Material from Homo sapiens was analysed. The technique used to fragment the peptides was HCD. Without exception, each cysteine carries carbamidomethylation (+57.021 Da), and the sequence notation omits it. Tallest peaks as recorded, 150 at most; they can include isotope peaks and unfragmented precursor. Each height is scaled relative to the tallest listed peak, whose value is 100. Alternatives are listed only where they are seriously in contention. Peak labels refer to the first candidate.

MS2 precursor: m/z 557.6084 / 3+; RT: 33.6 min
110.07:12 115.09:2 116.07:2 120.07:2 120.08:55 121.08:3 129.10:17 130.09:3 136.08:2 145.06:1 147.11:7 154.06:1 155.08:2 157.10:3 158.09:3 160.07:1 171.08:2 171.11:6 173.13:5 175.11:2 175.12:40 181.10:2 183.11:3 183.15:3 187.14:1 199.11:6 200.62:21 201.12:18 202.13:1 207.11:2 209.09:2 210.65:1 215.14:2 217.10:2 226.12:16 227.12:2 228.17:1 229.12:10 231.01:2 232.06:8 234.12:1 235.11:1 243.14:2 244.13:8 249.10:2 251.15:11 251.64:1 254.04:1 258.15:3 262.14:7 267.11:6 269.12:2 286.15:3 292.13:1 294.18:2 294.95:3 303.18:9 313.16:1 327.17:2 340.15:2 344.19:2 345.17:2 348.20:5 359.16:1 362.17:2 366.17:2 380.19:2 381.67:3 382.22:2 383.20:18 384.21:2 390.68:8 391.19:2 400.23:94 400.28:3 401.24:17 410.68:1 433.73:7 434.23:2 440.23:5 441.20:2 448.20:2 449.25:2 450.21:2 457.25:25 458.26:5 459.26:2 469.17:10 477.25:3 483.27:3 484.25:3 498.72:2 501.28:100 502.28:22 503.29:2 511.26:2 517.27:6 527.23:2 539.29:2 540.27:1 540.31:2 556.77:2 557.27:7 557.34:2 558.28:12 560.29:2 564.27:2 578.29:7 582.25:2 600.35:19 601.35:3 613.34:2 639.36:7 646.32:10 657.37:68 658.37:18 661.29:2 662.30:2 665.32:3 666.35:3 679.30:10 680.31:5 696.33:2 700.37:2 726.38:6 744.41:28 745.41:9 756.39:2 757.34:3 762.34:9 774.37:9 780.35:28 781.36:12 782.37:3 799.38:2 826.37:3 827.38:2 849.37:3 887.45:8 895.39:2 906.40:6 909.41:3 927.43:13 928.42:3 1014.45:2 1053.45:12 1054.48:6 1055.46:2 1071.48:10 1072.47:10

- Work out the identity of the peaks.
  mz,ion
175.12,y1
303.18,y2
400.23,y3
200.62,y3++
501.28,y4
251.15,y4++
600.35,y5
657.37,y6
744.41,y7
199.11,b2
449.25,b4
578.29,b5
665.32,b6
780.35,b7
390.68,b7++
927.43,b8
1014.45,b9
1071.48,b10
158.09,y1-NH3
286.15,y2-NH3
383.20,y3-NH3
483.27,y4-H2O
484.25,y4-NH3
639.36,y6-H2O
726.38,y7-H2O
181.10,b2-H2O
294.18,b3-H2O
560.29,b5-H2O
762.34,b7-H2O
381.67,b7-H2O++
909.41,b8-H2O
498.72,b9-H2O++
1053.45,b10-H2O
527.23,b10-H2O++
171.11,a2
129.10,int. GV-CO
145.06,int. SG
157.10,int. GV
173.13,int. VT-CO
183.11,int. VT-H2O
201.12,int. VT
207.11,int. FS-CO
217.10,int. FS-H2O
226.12,int. PQ
235.11,int. FS
244.13,int. SGV
249.10,int. HE-H2O
258.15,int. GVT
267.11,int. HE
292.13,int. FSG
327.17,int. TPQ
345.17,int. SGVT
348.20,int. PLH
380.19,int. LHE
469.17,int. HESD
477.25,int. PLHE
679.30,int. PLHESD
110.07,immonium H
120.08,immonium F
121.08,immonium F isotope
227.12,int. PQ isotope
251.64,y4++ isotope
384.21,y3-NH3 isotope
391.19,b7++ isotope
401.24,y3 isotope
502.28,y4 isotope
503.29,y4 2nd isotope
601.35,y5 isotope
658.37,y6 isotope
680.31,int. PLHESD isotope
745.41,y7 isotope
781.36,b7 isotope
782.37,b7 2nd isotope

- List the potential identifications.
  TPLHESDFSGVTPQR
Certainty: 99%

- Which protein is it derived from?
  Cell division cycle 5-like protein (CDC5L, Q99459), residues 385 to 399.

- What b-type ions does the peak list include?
  b2, b4, b5, b6, b7, b8, b9 and b10.

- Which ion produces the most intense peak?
  The signal at m/z 501.28 is annotated y4: the last 4 residues (TPQR), charge 1+.